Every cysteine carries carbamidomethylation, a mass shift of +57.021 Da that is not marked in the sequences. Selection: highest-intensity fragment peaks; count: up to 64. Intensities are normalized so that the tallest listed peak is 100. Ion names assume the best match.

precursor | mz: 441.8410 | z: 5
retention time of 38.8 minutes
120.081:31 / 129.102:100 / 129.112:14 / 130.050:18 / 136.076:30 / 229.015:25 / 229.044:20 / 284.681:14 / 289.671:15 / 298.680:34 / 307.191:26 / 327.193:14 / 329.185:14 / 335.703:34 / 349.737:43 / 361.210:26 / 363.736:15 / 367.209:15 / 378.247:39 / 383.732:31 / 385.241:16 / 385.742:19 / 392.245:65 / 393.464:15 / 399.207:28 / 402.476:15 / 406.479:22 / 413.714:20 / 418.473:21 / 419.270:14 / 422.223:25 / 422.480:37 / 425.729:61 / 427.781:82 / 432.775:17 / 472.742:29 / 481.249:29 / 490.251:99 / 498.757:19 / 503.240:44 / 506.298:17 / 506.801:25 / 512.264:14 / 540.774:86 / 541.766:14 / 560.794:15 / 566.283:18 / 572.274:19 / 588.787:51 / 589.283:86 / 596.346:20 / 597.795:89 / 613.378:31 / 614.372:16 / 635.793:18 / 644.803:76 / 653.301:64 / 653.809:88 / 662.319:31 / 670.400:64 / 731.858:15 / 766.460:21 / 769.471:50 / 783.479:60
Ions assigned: y7^2 = 490.251; y9^2 = 597.795; y10-NH3^2 = 653.809; y9-NH3^2 = 589.283; y8^2 = 540.774; b7^2 = 392.245; y6^2 = 425.729; b7 = 783.479; y9-H2O^2 = 588.787; b5-NH3^2 = 298.680; b7-NH3^2 = 383.732; b5 = 613.378; y10^2 = 662.319; Imm-Y = 136.076; y7-H2O^2 = 481.249; b5^2 = 307.191; y5^2 = 361.210; b7-NH3 = 766.460; b5-NH3 = 596.346; b8-H2O^2 = 432.775; b9^2 = 506.298; b6^2 = 363.736; Imm-R = 129.112
Best hit: KRLSQIGVENTEENRRLY
Assignment confidence: near certain
Mods: none; Molecular formula: C93H157N31O31; Intensity explained: 46%; Bonds covered: 9 of 17; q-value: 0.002; Residues whose order the peaks leave open: K1-Q5, N14-Y18

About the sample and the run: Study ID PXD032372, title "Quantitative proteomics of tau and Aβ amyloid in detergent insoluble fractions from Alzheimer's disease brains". The sample comes from Homo sapiens. Sample conditions: material: frontal cortex; clinical group: Alzheimer's disease. Proteolytic enzyme: Lys-N. Data were collected with HCD fragmentation on Orbitrap Eclipse.